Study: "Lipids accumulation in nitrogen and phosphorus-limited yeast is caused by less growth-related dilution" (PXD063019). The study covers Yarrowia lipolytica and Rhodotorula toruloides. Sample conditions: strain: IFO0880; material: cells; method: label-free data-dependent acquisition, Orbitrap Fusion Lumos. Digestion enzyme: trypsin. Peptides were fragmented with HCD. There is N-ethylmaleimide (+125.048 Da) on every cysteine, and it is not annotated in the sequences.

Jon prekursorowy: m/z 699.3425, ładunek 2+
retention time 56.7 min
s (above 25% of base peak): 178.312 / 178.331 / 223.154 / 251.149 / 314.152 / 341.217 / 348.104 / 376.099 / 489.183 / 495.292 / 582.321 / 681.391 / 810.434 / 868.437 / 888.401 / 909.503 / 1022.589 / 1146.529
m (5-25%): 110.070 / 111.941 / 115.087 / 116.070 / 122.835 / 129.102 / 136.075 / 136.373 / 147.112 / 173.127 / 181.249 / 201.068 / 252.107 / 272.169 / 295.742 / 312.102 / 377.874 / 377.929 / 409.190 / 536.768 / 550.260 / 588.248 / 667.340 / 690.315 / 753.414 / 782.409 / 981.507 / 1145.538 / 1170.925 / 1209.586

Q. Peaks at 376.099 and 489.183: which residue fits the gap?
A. The residue mass of leucine or isoleucine (L/I) is 113.084, which matches the gap of 113.084.

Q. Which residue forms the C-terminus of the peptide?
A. Lysine (K)

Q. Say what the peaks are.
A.
129.10: y1-H2O
147.11: y1
312.10: b2-CH4SO
341.22: y3
348.10: a2
376.10: b2
489.18: b3
495.29: y5
582.32: y6
588.25: b4
667.34: parent-CH4SO²⁺
681.39: y7
810.43: y8
909.50: y9
1022.59: y10

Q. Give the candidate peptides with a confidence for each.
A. {"M[Oxidation]CLVEVSPGPPK": "99%"}

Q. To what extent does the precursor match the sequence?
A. The m/z calculates to 699.3438, so the error is -1.9 ppm.

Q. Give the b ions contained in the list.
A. b2, b3 and b4.

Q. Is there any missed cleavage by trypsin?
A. No site was missed.